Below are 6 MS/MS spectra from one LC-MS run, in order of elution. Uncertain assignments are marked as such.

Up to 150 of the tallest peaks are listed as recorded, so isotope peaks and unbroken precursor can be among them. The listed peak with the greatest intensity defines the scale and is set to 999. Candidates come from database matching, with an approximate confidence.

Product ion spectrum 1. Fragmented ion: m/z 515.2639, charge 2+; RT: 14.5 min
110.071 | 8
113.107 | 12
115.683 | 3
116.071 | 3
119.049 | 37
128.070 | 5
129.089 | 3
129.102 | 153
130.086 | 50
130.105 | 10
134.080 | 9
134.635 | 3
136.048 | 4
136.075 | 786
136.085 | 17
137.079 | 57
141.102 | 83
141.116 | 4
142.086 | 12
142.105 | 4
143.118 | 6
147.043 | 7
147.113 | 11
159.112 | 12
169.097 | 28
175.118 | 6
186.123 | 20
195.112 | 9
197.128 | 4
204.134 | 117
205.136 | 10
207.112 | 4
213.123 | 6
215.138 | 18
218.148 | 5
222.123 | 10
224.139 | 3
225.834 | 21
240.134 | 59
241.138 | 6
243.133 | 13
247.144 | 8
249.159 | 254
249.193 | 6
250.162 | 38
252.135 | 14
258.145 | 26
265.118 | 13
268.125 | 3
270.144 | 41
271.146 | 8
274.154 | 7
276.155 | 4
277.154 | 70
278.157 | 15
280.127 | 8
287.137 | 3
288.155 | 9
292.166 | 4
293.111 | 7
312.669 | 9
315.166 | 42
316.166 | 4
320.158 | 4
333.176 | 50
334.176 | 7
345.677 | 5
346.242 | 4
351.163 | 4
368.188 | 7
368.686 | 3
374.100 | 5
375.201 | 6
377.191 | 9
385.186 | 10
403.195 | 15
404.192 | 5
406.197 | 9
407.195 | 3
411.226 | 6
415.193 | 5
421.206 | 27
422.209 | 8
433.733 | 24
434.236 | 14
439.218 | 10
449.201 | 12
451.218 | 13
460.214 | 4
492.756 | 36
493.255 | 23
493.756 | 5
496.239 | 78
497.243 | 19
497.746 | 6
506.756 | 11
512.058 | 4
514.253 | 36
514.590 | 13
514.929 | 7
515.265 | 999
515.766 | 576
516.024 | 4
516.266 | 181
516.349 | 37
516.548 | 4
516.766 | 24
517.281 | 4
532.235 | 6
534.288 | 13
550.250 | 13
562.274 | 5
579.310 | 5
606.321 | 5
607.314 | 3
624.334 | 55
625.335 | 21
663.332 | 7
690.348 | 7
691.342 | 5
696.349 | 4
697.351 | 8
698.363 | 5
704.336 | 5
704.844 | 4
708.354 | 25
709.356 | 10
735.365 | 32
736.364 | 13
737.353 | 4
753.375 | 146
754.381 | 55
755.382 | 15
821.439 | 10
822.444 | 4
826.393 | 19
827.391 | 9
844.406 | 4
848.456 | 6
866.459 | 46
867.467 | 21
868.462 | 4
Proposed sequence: YLEKYE(cam)K (prob. 40%); else YLEKYEK(cam) (prob. 30%)
Assignments (best match): 515.265 prec^2+ | 136.075 immonium Y | 515.766 prec^2+ isotope | 249.159 a2 | 516.266 prec^2+ 2nd isotope | 129.102 y1-H2O | 753.375 y5 | 496.239 y3 | 277.154 b2 | 240.134 int(EK-H2O) | 137.079 immonium Y isotope | 754.381 y5 isotope | 624.334 y4 | 333.176 y2 | 130.086 y1-NH3 | 866.459 y6 | 315.166 y2-H2O | 250.162 a2 isotope | 735.365 y5-H2O | 421.206 int(EKY) | 258.145 int(EK) | 516.766 prec^2+ 3rd isotope | 433.733 y6^2+ | 625.335 y4 isotope | 867.467 y6 isotope | 497.243 y3 isotope | 215.138 int(LE-CO) | 755.382 y5 2nd isotope | 278.157 b2 isotope | 403.195 int(EKY-H2O) | 434.236 y6^2+ isotope | 534.288 b4 | 243.133 int(LE) | 736.364 y5-H2O isotope | 506.756 prec-NH3^2+ | 147.113 y1 | 130.105 y1-H2O isotope | 312.669 y4^2+ | 406.197 b3 | 377.191 y5^2+ | 422.209 int(EKY) isotope | 697.351 b5 | 368.188 y5-H2O^2+ | 334.176 y2 isotope | 848.456 y6-H2O | 241.138 int(EK-H2O) isotope | 606.321 y4-H2O | 292.166 int(KY) | 316.166 y2-H2O isotope | 368.686 y5-H2O^2+ isotope

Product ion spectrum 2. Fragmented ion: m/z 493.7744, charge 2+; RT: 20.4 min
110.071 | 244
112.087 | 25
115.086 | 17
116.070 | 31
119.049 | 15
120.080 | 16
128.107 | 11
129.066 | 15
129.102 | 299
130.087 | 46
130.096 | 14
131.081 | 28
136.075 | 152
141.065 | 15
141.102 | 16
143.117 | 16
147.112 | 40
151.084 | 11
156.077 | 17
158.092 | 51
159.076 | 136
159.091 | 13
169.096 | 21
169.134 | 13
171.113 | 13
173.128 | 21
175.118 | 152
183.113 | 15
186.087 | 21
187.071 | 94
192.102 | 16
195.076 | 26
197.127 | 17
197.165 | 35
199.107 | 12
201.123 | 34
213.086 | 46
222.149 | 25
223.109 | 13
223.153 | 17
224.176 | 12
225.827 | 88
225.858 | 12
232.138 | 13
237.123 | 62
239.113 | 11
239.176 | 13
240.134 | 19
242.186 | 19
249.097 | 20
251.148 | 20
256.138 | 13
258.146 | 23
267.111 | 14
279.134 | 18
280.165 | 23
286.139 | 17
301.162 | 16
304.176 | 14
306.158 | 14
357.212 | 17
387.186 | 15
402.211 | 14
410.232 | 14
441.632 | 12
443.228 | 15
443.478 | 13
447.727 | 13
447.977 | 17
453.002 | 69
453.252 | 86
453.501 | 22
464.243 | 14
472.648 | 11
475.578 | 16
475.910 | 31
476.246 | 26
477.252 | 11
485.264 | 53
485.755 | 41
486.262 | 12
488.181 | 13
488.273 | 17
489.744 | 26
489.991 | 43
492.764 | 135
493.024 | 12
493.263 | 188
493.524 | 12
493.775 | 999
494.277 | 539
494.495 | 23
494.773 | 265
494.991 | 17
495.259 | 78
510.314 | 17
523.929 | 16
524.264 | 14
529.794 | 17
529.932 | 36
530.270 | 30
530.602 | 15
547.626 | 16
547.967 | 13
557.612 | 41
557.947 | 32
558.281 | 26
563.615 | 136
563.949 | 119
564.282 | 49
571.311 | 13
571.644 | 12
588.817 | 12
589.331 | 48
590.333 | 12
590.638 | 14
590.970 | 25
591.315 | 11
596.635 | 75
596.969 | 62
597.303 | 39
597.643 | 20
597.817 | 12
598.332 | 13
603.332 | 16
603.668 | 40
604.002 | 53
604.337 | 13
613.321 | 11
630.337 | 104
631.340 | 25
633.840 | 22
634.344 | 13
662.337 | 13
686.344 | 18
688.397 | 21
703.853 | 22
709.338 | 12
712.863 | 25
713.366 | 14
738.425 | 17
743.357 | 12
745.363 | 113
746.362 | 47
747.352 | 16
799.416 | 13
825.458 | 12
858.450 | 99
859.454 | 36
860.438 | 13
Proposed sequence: KLDQT(-h2o)IMR (prob. 85%)
Formula: C42H75N13O12S
Calculated mass: 985.5379 Da
Bonds covered: 5 of 7
Order taken from the database: Q4-I6
Assignments: 493.775 prec^2+ | 494.277 prec^2+ isotope | 175.118 y1 | 745.363 y6 | 630.337 y5 | 858.450 y7 | 158.092 y1-NH3 | 746.362 y6 isotope | 859.454 y7 isotope | 631.340 y5 isotope | 112.087 immonium R-NH3 | 242.186 b2 | 357.212 b3 | 402.211 y3-NH3 | 306.158 y2 | 224.176 b2-H2O

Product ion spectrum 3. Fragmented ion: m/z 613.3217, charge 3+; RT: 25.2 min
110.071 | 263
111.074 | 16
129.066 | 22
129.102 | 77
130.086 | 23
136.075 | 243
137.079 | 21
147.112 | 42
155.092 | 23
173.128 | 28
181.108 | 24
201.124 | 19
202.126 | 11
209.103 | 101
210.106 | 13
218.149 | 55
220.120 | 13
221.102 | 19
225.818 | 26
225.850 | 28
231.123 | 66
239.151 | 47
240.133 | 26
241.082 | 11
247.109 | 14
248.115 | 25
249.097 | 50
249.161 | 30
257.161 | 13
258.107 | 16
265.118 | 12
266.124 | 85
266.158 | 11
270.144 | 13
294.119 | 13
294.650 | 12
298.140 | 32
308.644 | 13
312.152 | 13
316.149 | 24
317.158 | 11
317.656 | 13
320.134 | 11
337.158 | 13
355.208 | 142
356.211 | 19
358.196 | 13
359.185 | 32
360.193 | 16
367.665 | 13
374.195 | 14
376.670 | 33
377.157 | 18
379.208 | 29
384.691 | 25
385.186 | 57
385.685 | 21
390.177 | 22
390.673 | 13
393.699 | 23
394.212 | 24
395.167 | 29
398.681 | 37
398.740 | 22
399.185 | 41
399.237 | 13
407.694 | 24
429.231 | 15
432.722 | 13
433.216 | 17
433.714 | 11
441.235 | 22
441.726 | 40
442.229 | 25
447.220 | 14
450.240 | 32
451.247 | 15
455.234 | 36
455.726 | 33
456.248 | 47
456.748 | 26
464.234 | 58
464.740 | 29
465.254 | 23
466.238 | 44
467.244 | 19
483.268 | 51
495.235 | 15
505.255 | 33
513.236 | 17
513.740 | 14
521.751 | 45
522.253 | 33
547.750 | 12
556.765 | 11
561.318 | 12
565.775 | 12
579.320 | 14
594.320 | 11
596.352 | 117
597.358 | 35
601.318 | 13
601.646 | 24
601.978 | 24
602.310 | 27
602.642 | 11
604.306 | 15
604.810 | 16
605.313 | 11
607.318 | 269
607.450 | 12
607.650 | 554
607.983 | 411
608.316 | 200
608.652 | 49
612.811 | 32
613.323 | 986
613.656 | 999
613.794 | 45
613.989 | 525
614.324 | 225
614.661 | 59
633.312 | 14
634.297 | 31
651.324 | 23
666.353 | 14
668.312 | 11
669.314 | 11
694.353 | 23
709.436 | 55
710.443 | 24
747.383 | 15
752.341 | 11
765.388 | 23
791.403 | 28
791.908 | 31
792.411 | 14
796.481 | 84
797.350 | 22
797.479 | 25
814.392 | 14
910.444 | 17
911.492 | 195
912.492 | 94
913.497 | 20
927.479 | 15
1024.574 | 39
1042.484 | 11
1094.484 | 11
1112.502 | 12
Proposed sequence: QKHQEYLN(deam)SILQHAK (prob. 99%)
Formula: C81H128N24O25
Calculated mass: 1836.9482 Da
Bonds covered: 12 of 14
Order taken from the database: Q1-K2, Q4-E5
Assignments: 613.656 prec^3+ isotope | 613.323 prec^3+ | 607.650 prec-NH3^3+ | 613.989 prec^3+ 2nd isotope | 607.983 prec-NH3^3+ isotope | 607.318 prec-H2O^3+ | 110.071 immonium H | 136.075 immonium Y | 614.324 prec^3+ 3rd isotope | 608.316 prec-NH3^3+ 2nd isotope | 911.492 y8 | 355.208 y3 | 596.352 y5 | 209.103 int(HA) | 912.492 y8 isotope | 266.124 int(HQ) | 129.102 y1-H2O | 464.234 b7^2+ | 218.149 y2 | 709.436 y6 | 483.268 y4 | 608.652 prec-NH3^3+ 3rd isotope | 456.248 y8^2+ | 239.151 b2-H2O | 521.751 b8^2+ | 466.238 y4-NH3 | 147.112 y1 | 399.185 b6-NH3^2+ | 1024.574 y9 | 455.234 b7-H2O^2+ | 597.358 y5 isotope | 505.255 b4-NH3 | 455.726 b7-NH3^2+ | 522.253 b8^2+ isotope | 298.140 int(LN(deam)S-H2O) | 634.297 b5-NH3 | 791.908 y13^2+ isotope | 464.740 b7^2+ isotope | 379.208 int(LQH) | 395.167 int(HQE) | 791.403 y13^2+ | 456.748 y8^2+ isotope | 240.133 b2-NH3 | 394.212 b3 | 181.108 int(HA-CO) | 710.443 y6 isotope | 316.149 int(LN(deam)S) | 407.694 b6^2+ | 651.324 b5 | 465.254 y4-H2O | 130.086 y1-NH3 | 398.740 y7^2+ | 797.350 b6-NH3 | 137.079 immonium Y isotope | 913.497 y8 2nd isotope | 467.244 y4-NH3 isotope | 201.124 y2-NH3 | 356.211 y3 isotope | 377.157 int(HQE-H2O) | 513.236 b8-NH3^2+ | 910.444 b7-NH3 | 258.107 int(QE) | 111.074 immonium H isotope | 927.479 b7 | 429.231 int(LN(deam)SI) | 814.392 b6 | 513.740 b8-NH3^2+ isotope | 633.312 b5-H2O | 792.411 y13^2+ 2nd isotope | 579.320 y5-NH3 | 317.656 b5-NH3^2+ | 399.237 y7^2+ isotope | 257.161 b2 | 210.106 int(HA) isotope | 1112.502 b9-NH3 | 594.320 y10^2+ | 266.158 int(KH) | 1042.484 b8 | 317.158 b5-H2O^2+

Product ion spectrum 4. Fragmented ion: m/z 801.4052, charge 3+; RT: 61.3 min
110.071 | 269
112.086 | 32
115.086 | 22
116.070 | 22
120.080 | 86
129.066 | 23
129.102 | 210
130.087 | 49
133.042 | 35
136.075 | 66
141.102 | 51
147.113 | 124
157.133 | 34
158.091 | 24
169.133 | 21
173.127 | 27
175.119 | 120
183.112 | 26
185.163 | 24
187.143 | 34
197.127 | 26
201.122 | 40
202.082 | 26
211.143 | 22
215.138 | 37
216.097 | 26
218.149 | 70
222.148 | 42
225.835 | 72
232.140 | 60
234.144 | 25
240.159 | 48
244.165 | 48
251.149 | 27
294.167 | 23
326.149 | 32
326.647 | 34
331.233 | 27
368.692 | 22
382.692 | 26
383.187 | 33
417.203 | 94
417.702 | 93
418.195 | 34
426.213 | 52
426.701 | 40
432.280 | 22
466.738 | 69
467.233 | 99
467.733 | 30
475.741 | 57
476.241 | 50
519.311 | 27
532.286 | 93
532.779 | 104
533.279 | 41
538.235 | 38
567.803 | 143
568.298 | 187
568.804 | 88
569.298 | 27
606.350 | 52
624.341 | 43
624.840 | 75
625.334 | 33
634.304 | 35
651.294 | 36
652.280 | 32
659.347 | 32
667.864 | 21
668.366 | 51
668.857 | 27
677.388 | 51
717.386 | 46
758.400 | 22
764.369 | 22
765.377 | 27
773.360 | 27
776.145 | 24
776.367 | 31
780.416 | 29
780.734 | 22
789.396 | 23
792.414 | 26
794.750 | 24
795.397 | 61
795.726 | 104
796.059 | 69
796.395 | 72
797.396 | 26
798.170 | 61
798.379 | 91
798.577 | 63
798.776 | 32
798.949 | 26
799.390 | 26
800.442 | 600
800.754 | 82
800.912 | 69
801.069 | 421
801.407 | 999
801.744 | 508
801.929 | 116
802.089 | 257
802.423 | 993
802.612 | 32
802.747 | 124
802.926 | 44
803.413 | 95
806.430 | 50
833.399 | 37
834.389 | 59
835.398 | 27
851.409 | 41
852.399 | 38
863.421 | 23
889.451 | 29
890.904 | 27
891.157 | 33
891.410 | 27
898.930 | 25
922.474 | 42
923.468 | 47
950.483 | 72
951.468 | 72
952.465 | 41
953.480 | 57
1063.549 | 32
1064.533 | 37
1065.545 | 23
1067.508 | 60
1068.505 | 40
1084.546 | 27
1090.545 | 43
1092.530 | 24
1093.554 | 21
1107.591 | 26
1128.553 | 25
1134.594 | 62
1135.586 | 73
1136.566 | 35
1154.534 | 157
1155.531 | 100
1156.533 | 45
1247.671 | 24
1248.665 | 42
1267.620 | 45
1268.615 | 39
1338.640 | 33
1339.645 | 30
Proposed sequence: RHEN(deam)NLSVLAISNM(ox)EASSTLAK (prob. 85%); else RHENN(deam)LSVLAISNM(ox)EASSTLAK (prob. 10%)
Formula: C99H168N30O37S
Calculated mass: 2401.1907 Da
Bonds covered: 19 of 21
Order taken from the database: R1-H2, E3-N4
Assignments (best match): 801.407 prec^3+ | 801.744 prec^3+ isotope | 110.071 immonium H | 129.102 y1-H2O | 568.298 b10^2+ | 1154.534 y11 | 147.113 y1 | 532.779 b9^2+ | 795.726 prec-NH3^3+ | 1155.531 y11 isotope | 467.233 b8-H2O^2+ | 568.804 b10^2+ isotope | 624.840 b11^2+ | 1135.586 b10 | 951.468 b8 | 796.395 prec-NH3^3+ 2nd isotope | 218.149 y2 | 796.059 prec-NH3^3+ isotope | 795.397 prec-H2O^3+ | 1067.508 y10 | 834.389 b7-H2O | 953.480 y9 | 606.350 y6 | 677.388 y7 | 668.366 b12^2+ | 806.430 y8 | 130.087 y1-NH3 | 923.468 a8 | 1156.533 y11 2nd isotope | 1267.620 y12 | 1090.545 y11-CH4SO | 1248.665 b11 | 533.279 b9^2+ isotope | 952.465 b8 isotope | 1068.505 y10 isotope | 426.701 b7^2+ | 201.122 y2-NH3 | 1268.615 y12 isotope | 538.235 b4 | 852.399 b7 | 1064.533 b9 | 215.138 int(TL) | 634.304 y12^2+ | 187.143 int(TL-CO) | 326.647 b5^2+ | 418.195 b7-NH3^2+ | 1338.640 y13 | 383.187 b6^2+ | 659.347 b12-H2O^2+ | 112.086 immonium R-NH3 | 652.280 b5 | 467.733 b8-H2O^2+ isotope | 1339.645 y13 isotope | 331.233 y3 | 765.377 b6 | 519.311 y5 | 835.398 b7-H2O isotope | 197.127 int(TL-H2O) | 1107.591 a10 | 202.082 int(SN) | 1128.553 b21^2+ | 898.930 b16^2+ | 1065.545 b9 isotope | 863.421 b15^2+ | 294.167 b2 | 789.396 y8-NH3 | 432.280 y4

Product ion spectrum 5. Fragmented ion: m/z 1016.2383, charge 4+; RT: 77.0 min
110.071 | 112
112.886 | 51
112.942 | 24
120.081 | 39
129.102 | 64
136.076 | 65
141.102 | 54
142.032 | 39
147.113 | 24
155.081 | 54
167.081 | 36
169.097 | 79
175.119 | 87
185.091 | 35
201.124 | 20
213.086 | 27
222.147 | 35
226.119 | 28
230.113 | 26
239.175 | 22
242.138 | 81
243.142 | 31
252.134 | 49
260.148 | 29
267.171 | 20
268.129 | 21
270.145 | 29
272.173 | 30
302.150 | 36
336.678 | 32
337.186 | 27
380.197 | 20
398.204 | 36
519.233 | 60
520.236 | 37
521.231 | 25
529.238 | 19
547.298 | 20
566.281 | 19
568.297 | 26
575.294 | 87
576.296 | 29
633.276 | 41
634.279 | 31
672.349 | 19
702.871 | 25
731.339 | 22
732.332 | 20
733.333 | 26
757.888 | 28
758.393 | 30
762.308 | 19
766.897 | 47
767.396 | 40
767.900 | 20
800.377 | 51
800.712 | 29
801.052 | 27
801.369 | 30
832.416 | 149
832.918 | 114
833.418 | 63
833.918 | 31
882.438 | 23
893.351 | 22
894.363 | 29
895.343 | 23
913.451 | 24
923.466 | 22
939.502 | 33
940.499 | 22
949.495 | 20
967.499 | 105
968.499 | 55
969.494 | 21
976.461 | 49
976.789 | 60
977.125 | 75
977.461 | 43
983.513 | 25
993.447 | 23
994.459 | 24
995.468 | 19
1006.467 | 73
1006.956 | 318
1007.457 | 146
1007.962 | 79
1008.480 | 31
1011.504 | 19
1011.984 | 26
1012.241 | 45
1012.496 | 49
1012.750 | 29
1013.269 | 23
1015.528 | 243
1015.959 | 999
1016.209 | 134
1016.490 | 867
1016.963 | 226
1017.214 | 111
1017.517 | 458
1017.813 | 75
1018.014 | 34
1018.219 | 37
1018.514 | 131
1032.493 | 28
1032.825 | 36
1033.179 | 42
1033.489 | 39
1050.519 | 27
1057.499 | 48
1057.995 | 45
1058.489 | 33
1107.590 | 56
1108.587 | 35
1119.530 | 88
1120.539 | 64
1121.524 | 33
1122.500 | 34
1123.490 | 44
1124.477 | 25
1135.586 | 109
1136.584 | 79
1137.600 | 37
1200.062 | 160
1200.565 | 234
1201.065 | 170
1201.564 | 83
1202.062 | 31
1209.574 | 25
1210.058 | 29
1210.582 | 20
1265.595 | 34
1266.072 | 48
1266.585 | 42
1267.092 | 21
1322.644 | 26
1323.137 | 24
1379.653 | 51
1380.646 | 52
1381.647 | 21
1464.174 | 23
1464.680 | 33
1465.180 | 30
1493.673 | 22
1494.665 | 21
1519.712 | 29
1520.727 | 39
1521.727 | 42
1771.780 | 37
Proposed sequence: RPSYAPPPTPAPATQMPSTPGFVGYNPYS(-h2o)HLAYNNYR (prob. 40%)
Assignments: 1200.565 y21^2+ isotope | 1201.065 y21^2+ 2nd isotope | 1200.062 y21^2+ | 832.416 b16^2+ | 832.918 b16^2+ isotope | 110.071 immonium H | 1135.586 b11 | 967.499 b9 | 1119.530 y9 | 575.294 b5 | 175.119 y1 | 1201.564 y21^2+ 3rd isotope | 1136.584 b11 isotope | 977.125 y26^3+ 2nd isotope | 136.076 immonium Y | 1120.539 y9 isotope | 833.418 b16^2+ 2nd isotope | 976.789 y26^3+ isotope | 1107.590 a11 | 968.499 b9 isotope | 1380.646 y11 isotope | 800.377 y6 | 1379.653 y11 | 976.461 y26^3+ | 252.134 int(TPA-H2O) | 1012.496 prec-NH3^4+ 2nd isotope | 1057.499 y18^2+ | 766.897 b15^2+ | 1012.241 prec-NH3^4+ isotope | 1057.995 y18^2+ isotope | 977.461 y26^3+ 3rd isotope | 767.396 b15^2+ isotope | 1033.489 y8-NH3 | 120.081 immonium F | 1032.825 y28^3+ isotope | 398.204 int(PATQ) | 302.150 int(PGF) | 1108.587 a11 isotope | 1265.595 y22^2+ | 1058.489 y18^2+ 2nd isotope | 1464.680 y26^2+ isotope | 939.502 a9 | 336.678 b6^2+ | 833.918 b16^2+ 3rd isotope | 758.393 b15-NH3^2+ | 1465.180 y26^2+ 2nd isotope | 1012.750 prec-NH3^4+ 3rd isotope | 576.296 b5 isotope | 270.145 int(TPA) | 1032.493 y28^3+ | 757.888 b15-H2O^2+ | 337.186 int(PAPA) | 1050.519 y8 | 568.297 b11^2+ | 1011.984 prec-NH3^4+ | 702.871 b14^2+ | 913.451 y7 | 1464.174 y26^2+ | 1493.673 y12 | 940.499 a9 isotope | 1381.647 y11 2nd isotope | 1494.665 y12 isotope | 969.494 b9 2nd isotope | 547.298 a5 | 767.900 b15^2+ 2nd isotope | 949.495 b9-H2O | 672.349 b6

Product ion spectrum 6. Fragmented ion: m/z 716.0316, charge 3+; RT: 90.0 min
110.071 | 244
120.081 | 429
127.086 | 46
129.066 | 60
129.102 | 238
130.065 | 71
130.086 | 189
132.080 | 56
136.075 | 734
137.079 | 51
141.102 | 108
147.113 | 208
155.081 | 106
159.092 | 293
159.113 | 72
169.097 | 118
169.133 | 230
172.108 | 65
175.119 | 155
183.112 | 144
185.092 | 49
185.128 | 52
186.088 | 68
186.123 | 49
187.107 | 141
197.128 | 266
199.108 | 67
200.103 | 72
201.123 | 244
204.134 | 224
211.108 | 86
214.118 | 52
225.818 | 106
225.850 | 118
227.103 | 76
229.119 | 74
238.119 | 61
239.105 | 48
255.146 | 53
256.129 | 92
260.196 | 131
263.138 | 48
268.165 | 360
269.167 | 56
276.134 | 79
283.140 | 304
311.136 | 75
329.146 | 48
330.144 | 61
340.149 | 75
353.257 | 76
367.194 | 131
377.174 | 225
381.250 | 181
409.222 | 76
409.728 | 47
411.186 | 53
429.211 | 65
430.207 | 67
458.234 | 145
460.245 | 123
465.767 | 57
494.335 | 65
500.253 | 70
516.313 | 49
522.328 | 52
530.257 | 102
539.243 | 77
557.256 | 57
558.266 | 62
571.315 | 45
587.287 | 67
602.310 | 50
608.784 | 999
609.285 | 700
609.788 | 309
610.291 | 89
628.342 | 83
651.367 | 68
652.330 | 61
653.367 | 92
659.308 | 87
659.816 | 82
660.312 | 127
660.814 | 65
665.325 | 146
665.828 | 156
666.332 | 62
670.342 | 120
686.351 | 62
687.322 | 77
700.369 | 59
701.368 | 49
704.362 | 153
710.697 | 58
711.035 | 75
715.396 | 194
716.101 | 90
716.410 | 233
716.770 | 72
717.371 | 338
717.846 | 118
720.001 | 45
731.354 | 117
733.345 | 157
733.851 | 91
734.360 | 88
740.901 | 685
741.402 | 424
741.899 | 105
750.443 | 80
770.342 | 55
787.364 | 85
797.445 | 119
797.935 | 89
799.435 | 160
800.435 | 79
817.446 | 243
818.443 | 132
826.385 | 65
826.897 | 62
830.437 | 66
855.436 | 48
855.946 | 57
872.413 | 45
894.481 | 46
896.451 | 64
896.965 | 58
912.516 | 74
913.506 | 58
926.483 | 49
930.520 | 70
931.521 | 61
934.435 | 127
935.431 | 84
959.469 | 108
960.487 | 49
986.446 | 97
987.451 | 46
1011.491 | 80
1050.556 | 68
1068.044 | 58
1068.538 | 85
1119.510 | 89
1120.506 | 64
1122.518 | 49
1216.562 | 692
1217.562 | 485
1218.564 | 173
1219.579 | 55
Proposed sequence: unidentified

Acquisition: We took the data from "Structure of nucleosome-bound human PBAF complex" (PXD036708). Organism: Homo sapiens. PBAF (expressed in Expi293F cells) mixed 1:1 with acetylated nucleosome plus ADP-BeF3, cross-linked with DSS, acetone precipitated, reduced, alkylated, trypsin digested, C18 desalted; EASY-nLC, Q Exactive DDA, pLink2 analysis. Recorded for this sample: strain: Expi293F; material: purified recombinant PBAF complex bound to acetylated nucleosome; treatment: DSS cross-linking with ADP-BeF3. Proteins were digested with trypsin. Instrument used: Q Exactive. Fragmentation used: HCD.